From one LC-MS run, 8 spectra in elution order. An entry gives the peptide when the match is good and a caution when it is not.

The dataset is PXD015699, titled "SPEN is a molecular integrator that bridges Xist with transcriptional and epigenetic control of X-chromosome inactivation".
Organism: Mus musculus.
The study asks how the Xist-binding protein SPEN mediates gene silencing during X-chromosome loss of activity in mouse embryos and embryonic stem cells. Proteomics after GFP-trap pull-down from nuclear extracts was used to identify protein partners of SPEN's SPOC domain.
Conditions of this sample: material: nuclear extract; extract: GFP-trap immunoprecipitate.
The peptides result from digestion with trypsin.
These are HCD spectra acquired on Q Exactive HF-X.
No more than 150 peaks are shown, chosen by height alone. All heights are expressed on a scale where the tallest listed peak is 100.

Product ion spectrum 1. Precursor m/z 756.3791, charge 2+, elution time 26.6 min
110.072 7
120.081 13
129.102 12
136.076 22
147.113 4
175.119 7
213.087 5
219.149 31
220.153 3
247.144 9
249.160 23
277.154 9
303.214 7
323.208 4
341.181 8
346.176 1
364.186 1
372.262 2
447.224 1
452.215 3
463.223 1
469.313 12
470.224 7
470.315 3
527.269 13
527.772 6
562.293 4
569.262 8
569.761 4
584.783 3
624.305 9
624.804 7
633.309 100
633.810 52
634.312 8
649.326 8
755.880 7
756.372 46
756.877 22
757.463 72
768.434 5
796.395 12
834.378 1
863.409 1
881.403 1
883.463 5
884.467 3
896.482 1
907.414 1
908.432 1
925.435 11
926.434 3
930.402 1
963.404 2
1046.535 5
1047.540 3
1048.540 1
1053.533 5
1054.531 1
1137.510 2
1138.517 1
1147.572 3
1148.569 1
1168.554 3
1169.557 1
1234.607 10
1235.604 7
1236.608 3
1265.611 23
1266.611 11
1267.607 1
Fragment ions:
  147.113 y1 +K
  303.214 y2 +R
  562.293 y5 +GSD
  649.326 y6 +S
  796.395 y7 +F
  925.435 y8 +E
  463.223 y8++
  1053.533 y9 +K
  527.269 y9++
  1168.554 y10 +D
  584.783 y10++
  1265.611 y11 +P
  633.309 y11++
  247.144 b2 +FV
  129.102 y1-H2O
  624.305 y11-H2O++
  219.149 a2
  756.372 prec++
  213.087 internal-PD
  341.181 internal-PDK
  470.224 internal-PDKE
  120.081 F immonium
  220.153 a2 iso1
  527.772 y9++ iso1
  624.804 y11-H2O++ iso1
  633.810 y11++ iso1
  634.312 y11++ iso2
  756.877 prec++ iso1
  926.434 y8 iso1
  1054.531 y9 iso1
  1169.557 y10 iso1
  1266.611 y11 iso1
  1267.607 y11 iso2
Plausible peptides:
#1 FVPDKEFSGSDRK, almost certain
Intensity explained: 65% | Bond coverage: 9 of 12 | Organism: Mus musculus

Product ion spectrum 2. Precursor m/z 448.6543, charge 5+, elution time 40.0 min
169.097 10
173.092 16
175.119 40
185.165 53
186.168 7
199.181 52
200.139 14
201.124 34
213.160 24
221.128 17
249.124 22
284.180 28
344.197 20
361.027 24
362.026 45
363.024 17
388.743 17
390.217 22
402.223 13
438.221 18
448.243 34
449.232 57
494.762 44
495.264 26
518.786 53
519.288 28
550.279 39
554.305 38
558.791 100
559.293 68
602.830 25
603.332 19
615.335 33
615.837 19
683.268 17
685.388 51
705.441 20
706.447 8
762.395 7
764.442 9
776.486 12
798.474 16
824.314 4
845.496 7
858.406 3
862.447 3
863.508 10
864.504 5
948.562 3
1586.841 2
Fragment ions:
  175.119 y1 +R
  284.180 y4++ +HVR
  390.217 y6++ +PD
  518.786 y9++ +GSL
  554.305 y10++ +A
  602.830 y11++ +P
  402.223 y11+++
  173.092 b2 +TA
  764.442 b8
  948.562 b10 +LA
  762.395 y6-NH3
  519.288 y9++ iso1
  603.332 y11++ iso1
Plausible peptides:
#1 TAPARVPALASPAGSLPDHVRR, highly likely
Intensity explained: 24% | Bond coverage: 9 of 21 | Organism: Mus musculus

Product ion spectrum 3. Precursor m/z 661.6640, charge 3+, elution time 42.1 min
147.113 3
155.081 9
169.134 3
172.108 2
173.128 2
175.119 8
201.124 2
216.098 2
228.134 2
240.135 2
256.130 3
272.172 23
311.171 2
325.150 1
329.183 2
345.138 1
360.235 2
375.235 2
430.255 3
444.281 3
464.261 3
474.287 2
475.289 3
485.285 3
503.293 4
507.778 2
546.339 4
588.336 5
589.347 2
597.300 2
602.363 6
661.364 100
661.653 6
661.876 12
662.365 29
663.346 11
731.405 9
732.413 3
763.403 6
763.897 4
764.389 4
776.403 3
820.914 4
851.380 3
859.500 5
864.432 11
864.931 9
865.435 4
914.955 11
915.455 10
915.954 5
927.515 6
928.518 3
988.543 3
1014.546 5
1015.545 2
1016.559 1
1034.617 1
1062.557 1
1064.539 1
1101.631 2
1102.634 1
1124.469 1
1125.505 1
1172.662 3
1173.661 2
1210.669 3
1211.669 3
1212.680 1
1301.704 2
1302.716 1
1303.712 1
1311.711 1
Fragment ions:
  175.119 y1 +R
  375.235 y3 +SL
  503.293 y4 +Q
  602.363 y5 +V
  731.405 y6 +E
  859.500 y7 +K
  430.255 y7++
  988.543 y8 +E
  1101.631 y9 +L
  1172.662 y10 +A
  1301.704 y11 +E
  763.403 y13++ +SH
  820.914 y14++ +D
  864.432 y15++ +S
  914.955 y16++ +T
  155.081 b2 +GP
  256.130 b3 +T
  485.285 y4-H2O
  325.150 b4-H2O
  228.134 a3
  173.128 internal-SL-CO
  201.124 internal-SL
  216.098 internal-QS
  311.171 internal-QSL-H2O
  329.183 internal-QSL
  732.413 y6 iso1
  864.931 y15++ iso1
  865.435 y15++ iso2
  915.455 y16++ iso1
  915.954 y16++ iso2
  1102.634 y9 iso1
  1173.661 y10 iso1
  1302.716 y11 iso1
  1303.712 y11 iso2
Plausible peptides:
#1 GPTSDSHEALEKEVQSLR, almost certain
Intensity explained: 35% | Bond coverage: 14 of 17 | Organism: Mus musculus

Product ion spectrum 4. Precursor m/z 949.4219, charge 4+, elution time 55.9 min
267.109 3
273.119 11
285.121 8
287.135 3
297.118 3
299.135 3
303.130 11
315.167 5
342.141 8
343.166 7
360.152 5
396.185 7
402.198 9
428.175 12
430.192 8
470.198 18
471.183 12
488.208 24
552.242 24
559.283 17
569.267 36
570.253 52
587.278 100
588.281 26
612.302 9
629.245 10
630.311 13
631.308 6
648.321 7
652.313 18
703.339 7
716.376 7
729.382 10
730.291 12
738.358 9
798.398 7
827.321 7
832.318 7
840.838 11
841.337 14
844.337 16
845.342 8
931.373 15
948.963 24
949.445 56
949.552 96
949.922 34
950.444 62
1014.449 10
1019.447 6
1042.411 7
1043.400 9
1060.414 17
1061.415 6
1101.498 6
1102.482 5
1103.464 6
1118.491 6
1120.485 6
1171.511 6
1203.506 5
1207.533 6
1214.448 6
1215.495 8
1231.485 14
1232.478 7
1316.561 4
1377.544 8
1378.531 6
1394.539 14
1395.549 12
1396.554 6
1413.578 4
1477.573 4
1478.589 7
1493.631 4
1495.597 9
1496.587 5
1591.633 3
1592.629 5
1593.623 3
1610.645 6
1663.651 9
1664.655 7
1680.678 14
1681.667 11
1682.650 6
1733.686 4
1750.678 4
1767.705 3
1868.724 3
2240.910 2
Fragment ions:
  273.119 b3 +ANS
  360.152 b4 +S
  488.208 b5 +Q
  587.278 b6 +V
  1014.449 b10
  1101.498 b11 +S
  1316.561 b13 +NT
  342.141 b4-H2O
  470.198 b5-H2O
  471.183 b5-NH3
  569.267 b6-H2O
  570.253 b6-NH3
  1413.578 b14-NH3
  559.283 a6
  285.121 internal-SSQ-H2O
  287.135 internal-TNA
  299.135 internal-PSN
  303.130 internal-SSQ
  315.167 internal-SQV
  402.198 internal-SSQV
  428.175 internal-PSNE
  588.281 b6 iso1
Plausible peptides:
#1 ANSSQVPSNESNTNSEGNYTNASTNSTSVTSSTATVVS, about even

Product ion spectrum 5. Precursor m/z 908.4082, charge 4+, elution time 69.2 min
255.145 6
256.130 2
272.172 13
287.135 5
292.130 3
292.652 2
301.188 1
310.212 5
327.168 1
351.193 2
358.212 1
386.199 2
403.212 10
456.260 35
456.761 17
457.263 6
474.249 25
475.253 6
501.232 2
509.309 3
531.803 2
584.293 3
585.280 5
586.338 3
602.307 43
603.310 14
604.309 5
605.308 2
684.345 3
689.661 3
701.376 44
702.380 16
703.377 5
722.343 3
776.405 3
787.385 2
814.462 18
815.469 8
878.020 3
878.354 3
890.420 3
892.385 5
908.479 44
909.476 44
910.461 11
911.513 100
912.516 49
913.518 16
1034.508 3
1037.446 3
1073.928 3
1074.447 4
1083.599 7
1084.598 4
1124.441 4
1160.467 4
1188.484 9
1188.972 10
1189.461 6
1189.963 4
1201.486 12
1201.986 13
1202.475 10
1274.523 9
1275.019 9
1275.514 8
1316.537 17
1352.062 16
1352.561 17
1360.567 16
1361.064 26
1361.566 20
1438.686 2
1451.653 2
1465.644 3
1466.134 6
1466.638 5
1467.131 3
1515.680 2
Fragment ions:
  272.172 y2 +PR
  403.212 y3 +M
  474.249 y4 +A
  602.307 y5 +Q
  701.376 y6 +V
  351.193 y6++
  814.462 y7 +L
  911.513 y8 +P
  456.260 y8++
  1083.599 y10 +TA
  292.130 b3 +SGF
  1188.484 b21++
  1274.523 b23++ +TA
  1360.567 b25++ +TA
  1465.644 b27++ +PL
  255.145 y2-NH3
  585.280 y5-NH3
  684.345 y6-NH3
  1316.537 b24-NH3++
  1352.062 b25-NH3++
  287.135 internal-TQG
  310.212 internal-PLV
  509.309 internal-PLVQA
  456.761 y8++ iso1
  457.263 y8++ iso2
  475.253 y4 iso1
  603.310 y5 iso1
  604.309 y5 iso2
  605.308 y5 iso3
  702.380 y6 iso1
  703.377 y6 iso2
  815.469 y7 iso1
  912.516 y8 iso1
  913.518 y8 iso2
  1084.598 y10 iso1
  1275.019 b23++ iso1
  1275.514 b23++ iso2
  1352.561 b25-NH3++ iso1
  1361.064 b25++ iso1
  1361.566 b25++ iso2
  1466.134 b27++ iso1
  1466.638 b27++ iso2
  1467.131 b27++ iso3
Plausible peptides:
#1 SGFWYLCRTQGVDGDHCM(ox)TSDTATAPLVQAMPR, highly likely
Intensity explained: 74% | Bond coverage: 10 of 32 | Organism: Mus musculus

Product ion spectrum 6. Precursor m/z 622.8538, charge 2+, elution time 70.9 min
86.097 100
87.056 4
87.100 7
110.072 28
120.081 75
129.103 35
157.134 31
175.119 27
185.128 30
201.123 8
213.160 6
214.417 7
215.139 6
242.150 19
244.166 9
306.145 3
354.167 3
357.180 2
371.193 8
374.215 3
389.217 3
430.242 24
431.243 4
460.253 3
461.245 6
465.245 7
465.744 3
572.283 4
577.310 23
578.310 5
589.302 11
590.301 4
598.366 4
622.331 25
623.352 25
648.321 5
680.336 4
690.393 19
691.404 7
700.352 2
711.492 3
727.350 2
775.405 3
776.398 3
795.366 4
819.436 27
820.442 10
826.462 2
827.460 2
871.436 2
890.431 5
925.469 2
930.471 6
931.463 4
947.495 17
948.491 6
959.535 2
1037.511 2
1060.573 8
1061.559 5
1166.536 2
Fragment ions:
  175.119 y1 +R
  430.242 y4 +PSA
  577.310 y5 +F
  690.393 y6 +I
  819.436 y7 +E
  947.495 y8 +Q
  1060.573 y9 +L
  185.128 b2 +AI
  930.471 y8-NH3
  465.245 y8-H2O++
  157.134 a2
  242.150 internal-LQ
  371.193 internal-LQE
  86.097 L/I immonium
  120.081 F immonium
  87.100 L/I immonium iso1
  431.243 y4 iso1
  465.744 y8-H2O++ iso1
  578.310 y5 iso1
  820.442 y7 iso1
  948.491 y8 iso1
Plausible peptides:
#1 AILQEIFPSAR, almost certain
Intensity explained: 64% | Bond coverage: 7 of 10 | Organism: Mus musculus

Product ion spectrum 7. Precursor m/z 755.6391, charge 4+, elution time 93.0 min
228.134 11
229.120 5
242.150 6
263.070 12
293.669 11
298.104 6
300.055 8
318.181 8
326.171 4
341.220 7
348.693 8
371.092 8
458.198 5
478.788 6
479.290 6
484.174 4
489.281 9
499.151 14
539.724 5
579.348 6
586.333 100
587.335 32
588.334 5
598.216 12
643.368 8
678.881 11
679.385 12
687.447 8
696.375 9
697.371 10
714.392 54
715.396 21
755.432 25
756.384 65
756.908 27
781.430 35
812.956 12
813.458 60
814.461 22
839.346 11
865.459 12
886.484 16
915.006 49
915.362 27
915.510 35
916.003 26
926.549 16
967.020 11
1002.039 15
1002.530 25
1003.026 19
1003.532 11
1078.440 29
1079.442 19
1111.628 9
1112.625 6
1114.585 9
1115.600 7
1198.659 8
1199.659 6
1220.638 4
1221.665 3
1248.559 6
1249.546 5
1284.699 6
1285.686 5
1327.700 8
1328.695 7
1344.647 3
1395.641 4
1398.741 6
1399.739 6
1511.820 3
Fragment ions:
  1114.585 y9
  1284.699 y11 +GL
  1398.741 y12 +N
  1511.820 y13 +L
  812.956 y14++ +I
  886.484 y15++ +F
  915.006 y16++ +G
  915.362 b8
  458.198 b8++
  1078.440 b9 +Y
  539.724 b9++
  1248.559 b11 +LG
  1395.641 b12 +F
  915.510 y16++ iso1
  916.003 y16++ iso2
  1079.442 b9 iso1
  1399.739 y12 iso1
Plausible peptides:
#1 GRQEDAEEYLGFILNGLHEEMLSLKK, highly likely
Intensity explained: 24% | Bond coverage: 9 of 25 | Organism: Mus musculus

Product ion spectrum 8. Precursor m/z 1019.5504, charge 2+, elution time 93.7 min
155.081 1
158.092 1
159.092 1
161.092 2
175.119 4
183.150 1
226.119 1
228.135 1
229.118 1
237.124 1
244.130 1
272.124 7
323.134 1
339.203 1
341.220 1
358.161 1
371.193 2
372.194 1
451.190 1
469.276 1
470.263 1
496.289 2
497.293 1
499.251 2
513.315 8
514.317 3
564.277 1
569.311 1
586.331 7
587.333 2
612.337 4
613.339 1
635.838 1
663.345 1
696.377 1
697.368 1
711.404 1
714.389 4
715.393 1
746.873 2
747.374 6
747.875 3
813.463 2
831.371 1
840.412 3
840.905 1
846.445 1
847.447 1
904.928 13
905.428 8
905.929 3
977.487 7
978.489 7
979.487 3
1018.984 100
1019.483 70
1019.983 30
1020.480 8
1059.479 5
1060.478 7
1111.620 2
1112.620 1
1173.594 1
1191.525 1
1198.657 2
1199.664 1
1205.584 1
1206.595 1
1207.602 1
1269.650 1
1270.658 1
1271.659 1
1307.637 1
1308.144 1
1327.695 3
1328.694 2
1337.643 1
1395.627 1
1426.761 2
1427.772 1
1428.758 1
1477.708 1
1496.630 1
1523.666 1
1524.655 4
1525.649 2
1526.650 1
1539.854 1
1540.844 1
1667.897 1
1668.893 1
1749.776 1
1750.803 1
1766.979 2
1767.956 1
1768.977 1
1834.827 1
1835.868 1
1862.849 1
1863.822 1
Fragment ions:
  175.119 y1 +R
  1327.695 y11
  1426.761 y12 +V
  1539.854 y13 +L
  499.251 b5
  612.337 b6 +L
  711.404 b7 +V
  158.092 y1-NH3
  613.339 b6 iso1
  1328.694 y11 iso1
  1427.772 y12 iso1
Plausible peptides:
#1 NTSPVLVTVM(ox)LLFMLGMR, less likely
#2 NTSPVLVTVMLLFM(ox)LGMR, less likely